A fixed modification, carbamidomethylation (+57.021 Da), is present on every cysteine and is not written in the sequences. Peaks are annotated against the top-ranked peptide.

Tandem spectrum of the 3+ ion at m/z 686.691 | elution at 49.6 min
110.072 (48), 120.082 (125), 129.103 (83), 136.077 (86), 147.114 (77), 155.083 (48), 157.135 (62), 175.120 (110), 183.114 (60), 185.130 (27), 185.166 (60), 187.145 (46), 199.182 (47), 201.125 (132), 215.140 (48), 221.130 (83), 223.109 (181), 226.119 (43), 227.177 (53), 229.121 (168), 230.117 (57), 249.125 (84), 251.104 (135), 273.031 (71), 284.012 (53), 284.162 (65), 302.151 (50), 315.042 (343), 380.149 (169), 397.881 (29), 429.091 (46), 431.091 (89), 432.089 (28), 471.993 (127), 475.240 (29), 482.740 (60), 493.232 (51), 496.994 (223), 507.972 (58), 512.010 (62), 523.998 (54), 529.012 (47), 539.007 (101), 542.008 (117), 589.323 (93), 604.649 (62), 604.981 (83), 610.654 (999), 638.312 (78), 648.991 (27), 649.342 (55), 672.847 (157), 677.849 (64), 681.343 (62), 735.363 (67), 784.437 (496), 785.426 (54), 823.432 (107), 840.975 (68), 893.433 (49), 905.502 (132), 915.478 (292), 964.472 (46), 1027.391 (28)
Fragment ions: [(175.120, "y1 +R"), (475.240, "y3 +YH"), (735.363, "y5 +LM[Oxidation]"), (893.433, "y7 +SA"), (964.472, "y8 +A"), (482.740, "y8^2"), (823.432, "y14^2"), (915.478, "y16^2 +PS"), (610.654, "y16^3"), (648.991, "y17^3 +D"), (229.121, "b2 +LD"), (201.125, "a2"), (110.072, "Imm-H"), (136.077, "Imm-Y")]
Possible sequences:
  LDPSPLRDTVASALM[Oxidation]YHR (strong, 90%)
Modified residues: oxidation on M15
Chemical formula: C89H144N26O28S
Matched intensity: 33%
From protein: Kelch-like protein 22 (KLHL22, Q53GT1)
Protein's organism: Homo sapiens
Precursor neutral mass: 2057.051 Da

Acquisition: The biological material was derived from Homo sapiens. The proteins were cleaved with trypsin. Fragmentation used: HCD.